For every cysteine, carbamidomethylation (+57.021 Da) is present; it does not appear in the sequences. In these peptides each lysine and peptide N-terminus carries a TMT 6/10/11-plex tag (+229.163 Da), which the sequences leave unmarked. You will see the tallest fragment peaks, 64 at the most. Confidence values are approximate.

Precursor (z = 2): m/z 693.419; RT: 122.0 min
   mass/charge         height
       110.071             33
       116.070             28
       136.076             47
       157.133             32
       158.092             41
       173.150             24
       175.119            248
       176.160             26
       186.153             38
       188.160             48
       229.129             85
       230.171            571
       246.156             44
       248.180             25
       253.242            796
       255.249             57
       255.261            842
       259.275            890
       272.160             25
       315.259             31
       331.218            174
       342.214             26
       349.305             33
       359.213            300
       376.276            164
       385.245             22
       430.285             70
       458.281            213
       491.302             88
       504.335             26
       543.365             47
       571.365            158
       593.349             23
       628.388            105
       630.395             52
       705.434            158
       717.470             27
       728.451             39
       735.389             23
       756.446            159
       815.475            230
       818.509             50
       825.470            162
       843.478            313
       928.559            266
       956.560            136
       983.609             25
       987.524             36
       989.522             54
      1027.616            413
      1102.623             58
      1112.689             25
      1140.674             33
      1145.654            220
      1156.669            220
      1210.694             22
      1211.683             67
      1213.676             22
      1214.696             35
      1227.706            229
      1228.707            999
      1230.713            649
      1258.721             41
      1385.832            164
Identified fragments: 175.12 [y1 +R]; 246.16 [y2 +A]; 543.37 [y5 +LAI]; 630.40 [y6 +S]; 815.48 [y8 +GQ]; 928.56 [y9 +L]; 359.21 [b1 +E]; 458.28 [b2 +V]; 571.37 [b3 +L]; 628.39 [b4 +G]; 756.45 [b5 +Q]; 843.48 [b6 +S]; 956.56 [b7 +L]; 1140.67 [b9 +AI]; 158.09 [y1-NH3]; 229.13 [y2-NH3]; 342.21 [y3-NH3]; 825.47 [b6-H2O]; 331.22 [a1]; 728.45 [a5]; 1112.69 [a9]; 1385.83 [parent]; 272.16 [int(SLA)]; 385.25 [int(SLAI)]; 230.17 [tag ion]
Candidate: EVLGQSLAIAR
ID confidence: 0.99
PTMs: only the fixed ones | Calculated monoisotopic mass: 1384.8241 Da | Intensity explained: 35% | Backbone bonds with an ion: 9 of 10 | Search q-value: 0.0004 | Stretches of unproven order: A8-I9

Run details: Species: Mytilus galloprovincialis. Sample conditions: run type: fraction series; material: gills; mixed conditions: control, solvent control (acetone) and TDCPP 10 µg/L at 7 and 28 days; extract: high pH reversed-phase peptide fraction; fraction: fraction 5. Protease: trypsin. Instrument of acquisition: LTQ Orbitrap Elite.